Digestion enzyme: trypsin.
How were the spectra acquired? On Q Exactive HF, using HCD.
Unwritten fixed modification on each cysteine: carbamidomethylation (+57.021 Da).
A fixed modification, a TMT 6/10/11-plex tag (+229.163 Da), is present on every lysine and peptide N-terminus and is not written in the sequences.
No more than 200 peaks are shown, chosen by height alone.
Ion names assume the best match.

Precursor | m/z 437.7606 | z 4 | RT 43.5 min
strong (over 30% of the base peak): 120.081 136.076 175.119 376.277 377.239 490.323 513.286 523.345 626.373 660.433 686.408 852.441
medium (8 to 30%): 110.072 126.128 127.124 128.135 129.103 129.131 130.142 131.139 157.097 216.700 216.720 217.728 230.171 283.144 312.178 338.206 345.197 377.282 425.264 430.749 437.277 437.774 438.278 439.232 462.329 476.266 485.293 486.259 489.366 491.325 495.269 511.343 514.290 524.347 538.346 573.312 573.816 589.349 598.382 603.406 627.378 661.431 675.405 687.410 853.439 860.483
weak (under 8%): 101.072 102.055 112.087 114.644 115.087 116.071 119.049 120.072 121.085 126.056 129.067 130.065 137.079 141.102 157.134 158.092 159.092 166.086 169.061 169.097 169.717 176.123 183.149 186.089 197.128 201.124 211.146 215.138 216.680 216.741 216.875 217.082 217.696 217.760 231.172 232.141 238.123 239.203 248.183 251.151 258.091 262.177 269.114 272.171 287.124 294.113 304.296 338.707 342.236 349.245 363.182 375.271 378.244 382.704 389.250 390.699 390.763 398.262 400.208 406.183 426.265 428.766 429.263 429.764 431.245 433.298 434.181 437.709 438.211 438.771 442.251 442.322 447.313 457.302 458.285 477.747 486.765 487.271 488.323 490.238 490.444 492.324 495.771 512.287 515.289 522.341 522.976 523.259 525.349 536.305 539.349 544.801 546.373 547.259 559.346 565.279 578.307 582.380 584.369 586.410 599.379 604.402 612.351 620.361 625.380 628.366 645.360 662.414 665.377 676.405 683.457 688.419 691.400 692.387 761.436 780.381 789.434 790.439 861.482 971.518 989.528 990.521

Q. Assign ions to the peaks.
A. 175.119 (y1); 312.178 (y2); 425.264 (y3); 538.346 (y4); 675.405 (y5); 338.206 (y5++); 860.483 (y7); 430.749 (y7++); 989.528 (y8); 495.269 (y8++); 544.801 (y9++); 573.312 (y10++); 377.239 (b1); 490.323 (b2); 603.406 (b3); 660.433 (b4); 158.092 (y1-NH3); 971.518 (y8-H2O); 486.259 (y8-H2O++); 349.245 (a1); 462.329 (a2); 101.072 (imm(Q)); 102.055 (imm(E)); 110.072 (imm(H)); 112.087 (imm(R-NH3)); 120.081 (imm(F)); 230.171 (whole tag); 126.128 (tag reporter); 127.124 (tag reporter); 128.135 (tag reporter); 129.131 (tag reporter); 130.142 (tag reporter); 131.139 (tag reporter); 121.085 (imm(F) isotope); 176.123 (y1 isotope); 231.172 (whole tag isotope); 338.707 (y5++ isotope); 378.244 (b1 isotope); 426.265 (y3 isotope); 486.765 (y8-H2O++ isotope); 487.271 (y8-H2O++ 2nd isotope); 491.325 (b2 isotope); 492.324 (b2 2nd isotope); 495.771 (y8++ isotope); 539.349 (y4 isotope); 573.816 (y10++ isotope); 661.431 (b4 isotope); 676.405 (y5 isotope); 861.482 (y7 isotope)

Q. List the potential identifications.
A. FLLGVEGQHLLHR
Match probability: 99%

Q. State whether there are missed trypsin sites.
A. None.